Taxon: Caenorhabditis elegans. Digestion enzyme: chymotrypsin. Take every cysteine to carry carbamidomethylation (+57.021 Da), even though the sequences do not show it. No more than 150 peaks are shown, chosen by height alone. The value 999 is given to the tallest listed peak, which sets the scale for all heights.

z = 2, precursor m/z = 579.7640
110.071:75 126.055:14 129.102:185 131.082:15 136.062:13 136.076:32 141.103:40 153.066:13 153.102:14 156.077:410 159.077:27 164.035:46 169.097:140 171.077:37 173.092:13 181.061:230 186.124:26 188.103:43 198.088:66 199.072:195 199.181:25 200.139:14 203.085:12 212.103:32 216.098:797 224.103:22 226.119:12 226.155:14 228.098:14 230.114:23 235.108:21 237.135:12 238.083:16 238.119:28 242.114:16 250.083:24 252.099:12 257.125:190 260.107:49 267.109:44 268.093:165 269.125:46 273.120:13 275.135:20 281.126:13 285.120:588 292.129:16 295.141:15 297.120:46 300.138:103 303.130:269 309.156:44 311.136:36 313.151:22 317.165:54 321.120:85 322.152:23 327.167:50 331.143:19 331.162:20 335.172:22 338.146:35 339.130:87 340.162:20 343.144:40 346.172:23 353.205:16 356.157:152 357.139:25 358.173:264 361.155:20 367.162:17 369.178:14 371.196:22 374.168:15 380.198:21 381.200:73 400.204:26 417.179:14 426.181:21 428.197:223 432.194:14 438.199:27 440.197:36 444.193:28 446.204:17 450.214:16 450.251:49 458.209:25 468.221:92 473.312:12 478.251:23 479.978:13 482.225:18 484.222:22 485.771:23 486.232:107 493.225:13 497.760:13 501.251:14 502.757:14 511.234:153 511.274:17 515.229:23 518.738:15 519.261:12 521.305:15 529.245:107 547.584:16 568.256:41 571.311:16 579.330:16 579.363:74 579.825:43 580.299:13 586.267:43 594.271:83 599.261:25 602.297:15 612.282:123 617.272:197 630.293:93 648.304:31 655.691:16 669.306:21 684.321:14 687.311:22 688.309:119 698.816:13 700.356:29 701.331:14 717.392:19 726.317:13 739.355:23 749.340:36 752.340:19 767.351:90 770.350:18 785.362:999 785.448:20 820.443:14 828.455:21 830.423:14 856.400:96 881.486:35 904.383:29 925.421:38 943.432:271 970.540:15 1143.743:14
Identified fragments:
- 156.077: y1
- 257.125: y2
- 358.173: y3
- 486.232: y4
- 617.272: y5
- 688.309: y6
- 785.362: y7
- 856.400: y8
- 943.432: y9
- 216.098: b2
- 303.130: b3
- 374.168: b4
- 340.162: y3-H2O
- 468.221: y4-H2O
- 599.261: y5-H2O
- 300.138: y5-H2O²⁺
- 767.351: y7-H2O
- 925.421: y9-H2O
- 198.088: b2-H2O
- 199.072: b2-NH3
- 285.120: b3-H2O
- 356.157: b4-H2O
- 357.139: b4-NH3
- 188.103: a2
- 275.135: a3
- 346.172: a4
- 131.082: int SA-CO
- 141.103: int AP-CO
- 159.077: int SA
- 169.097: int AP
- 203.085: int AM
- 212.103: int QT-H2O
- 230.114: int QT
- 260.107: int MQ
- 313.151: int QTT-H2O
- 327.167: int SAPA
- 331.143: int AMQ
- 331.162: int QTT
- 343.144: int MQT-H2O
- 361.155: int MQT
- 428.197: int PAMQ
- 432.194: int AMQT
- 529.245: int PAMQT
- 630.293: int PAMQTT
- 110.071: imm H
Putative IDs:
1) SQSAPAMQTTH [secure]
Modifications: none | Elemental formula: C46H75N15O18S | Calculated mass: 1157.5135 Da | Error: -0.1 ppm | Bonds covered: 9 of 10 | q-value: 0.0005 | Taxon: Caenorhabditis elegans | Measured neutral mass: 1157.513 Da | Termini: one end was not made by the enzyme